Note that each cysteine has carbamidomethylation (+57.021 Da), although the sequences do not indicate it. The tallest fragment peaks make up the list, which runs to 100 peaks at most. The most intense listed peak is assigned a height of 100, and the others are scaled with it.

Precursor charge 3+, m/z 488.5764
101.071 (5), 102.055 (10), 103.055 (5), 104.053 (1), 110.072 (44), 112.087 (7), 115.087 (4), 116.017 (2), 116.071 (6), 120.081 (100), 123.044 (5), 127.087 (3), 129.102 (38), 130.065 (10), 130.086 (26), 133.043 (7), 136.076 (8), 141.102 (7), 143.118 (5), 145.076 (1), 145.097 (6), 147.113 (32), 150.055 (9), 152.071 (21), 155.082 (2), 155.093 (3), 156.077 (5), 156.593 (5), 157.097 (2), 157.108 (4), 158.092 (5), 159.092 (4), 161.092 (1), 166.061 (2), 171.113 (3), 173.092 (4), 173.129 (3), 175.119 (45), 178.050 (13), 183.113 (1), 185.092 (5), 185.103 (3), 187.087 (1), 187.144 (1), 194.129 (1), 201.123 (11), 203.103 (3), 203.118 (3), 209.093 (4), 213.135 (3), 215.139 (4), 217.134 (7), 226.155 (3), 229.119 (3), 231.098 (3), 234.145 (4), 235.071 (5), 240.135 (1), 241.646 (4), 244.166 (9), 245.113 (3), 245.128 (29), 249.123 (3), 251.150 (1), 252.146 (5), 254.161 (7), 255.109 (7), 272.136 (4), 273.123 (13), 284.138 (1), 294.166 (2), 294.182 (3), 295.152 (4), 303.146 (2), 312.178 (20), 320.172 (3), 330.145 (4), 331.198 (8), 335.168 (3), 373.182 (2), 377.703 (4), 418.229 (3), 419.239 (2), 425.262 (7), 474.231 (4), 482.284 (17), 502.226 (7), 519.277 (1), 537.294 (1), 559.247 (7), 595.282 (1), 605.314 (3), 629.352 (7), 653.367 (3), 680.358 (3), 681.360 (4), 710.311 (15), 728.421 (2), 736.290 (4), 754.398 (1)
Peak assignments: 120.081 -> F immonium | 129.102 -> y1-H2O | 147.113 -> y1 | 130.086 -> y1-NH3 | 331.198 -> y3 | 112.087 -> R-NH3 immonium | 133.043 -> C(cam) immonium | 254.161 -> b2 | 234.145 -> y2 | 159.092 -> W immonium | 418.229 -> y4 | 157.097 -> y3-H2O++ | 519.277 -> y5 | 537.294 -> b4
Potential peptides:
- PRPWCFTTSPSK [85%]
Molecular formula: C66H98N18O18S
Calculated monoisotopic mass: 1462.7027 Da
Cleavage: one end was not made by the enzyme

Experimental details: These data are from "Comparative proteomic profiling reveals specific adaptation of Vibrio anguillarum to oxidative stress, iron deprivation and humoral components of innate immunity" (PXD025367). Cultures in LB with 2% salt (LBs20) at 25°C harvested at several OD600 values or grown in M9va with salmon serum; pellet and secretome separated, bead homogenization, TCA precipitation, trypsin digestion, nanoLC-MS/MS on Ultimate 3000 with Q Exactive. Sample conditions: organism: Vibrio anguillarum. Peptides were produced with trypsin as the protease. Fragmentation was carried out by HCD, with Q Exactive as the instrument.